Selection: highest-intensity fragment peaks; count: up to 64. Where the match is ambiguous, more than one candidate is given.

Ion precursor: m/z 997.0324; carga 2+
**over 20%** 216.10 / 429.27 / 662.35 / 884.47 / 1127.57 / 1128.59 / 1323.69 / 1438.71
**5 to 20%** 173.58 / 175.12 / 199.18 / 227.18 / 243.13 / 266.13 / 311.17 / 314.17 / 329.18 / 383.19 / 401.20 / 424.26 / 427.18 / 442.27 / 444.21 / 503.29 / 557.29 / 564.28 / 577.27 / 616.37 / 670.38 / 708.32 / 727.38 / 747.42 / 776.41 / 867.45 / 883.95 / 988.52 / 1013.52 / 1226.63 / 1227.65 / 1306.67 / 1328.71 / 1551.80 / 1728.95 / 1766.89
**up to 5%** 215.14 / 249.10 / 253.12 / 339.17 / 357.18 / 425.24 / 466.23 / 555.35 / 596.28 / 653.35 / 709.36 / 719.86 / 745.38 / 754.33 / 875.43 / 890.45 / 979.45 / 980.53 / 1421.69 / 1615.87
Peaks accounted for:
- 175.12: y1
- 503.29: y4
- 616.37: y5
- 747.42: y6
- 884.47: y7
- 1013.52: y8
- 1127.57: y9
- 564.28: y9++
- 1226.63: y10
- 1323.69: y11
- 662.35: y11++
- 1438.71: y12
- 719.86: y12++
- 1551.80: y13
- 776.41: y13++
- 1766.89: y15
- 883.95: y15++
- 227.18: b2
- 442.27: b4
- 555.35: b5
- 670.38: b6
- 867.45: y7-NH3
- 1306.67: y11-NH3
- 1421.69: y12-NH3
- 875.43: y15-NH3++
- 424.26: b4-H2O
- 425.24: b4-NH3
- 653.35: b6-NH3
- 199.18: a2
- 988.52: precursor-NH3++
- 215.14: internal TI
- 216.10: internal SQ
- 311.17: internal PVN
- 329.18: internal ISQ
- 357.18: internal QLD
- 444.21: internal SQLD
- 577.27: internal PVNEH
Candidate peptides:
1. IISQLDPVNEHMLNTIR: very strong, 99%
Mods: none
Formula: C86H145N25O27S
Monoisotopic mass: 1992.0462 Da
Precursor mass error: +2.0 ppm
Share of listed intensity explained: 71%
Bonds covered: 12 of 16
From protein: ATP-dependent RNA helicase A (Dhx9, O70133)
Location: 1121-1137
Residues the ladder does not order: S3-Q4, N14-I16

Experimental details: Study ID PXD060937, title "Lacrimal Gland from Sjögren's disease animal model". Sample: Mus musculus. The study compares the lacrimal gland proteome of a mouse model of Sjögren's disease and aqueous-deficient dry eye with wild-type control mice. Lacrimal glands from 38-week-old male NOD-derived NOR/LtJ mice and age- and sex-matched BALB/c controls were analysed by label-free quantitative proteomics. Sample conditions: material: lacrimal gland; strain: NOR/LtJ (NOD-derived); health: Sjögren's disease model (dry eye); time: 38 weeks of age; extract: urea lysate, S-Trap tryptic digest. Proteolytic enzyme: trypsin. Precursors were fragmented using HCD; instrument: Orbitrap Fusion ETD.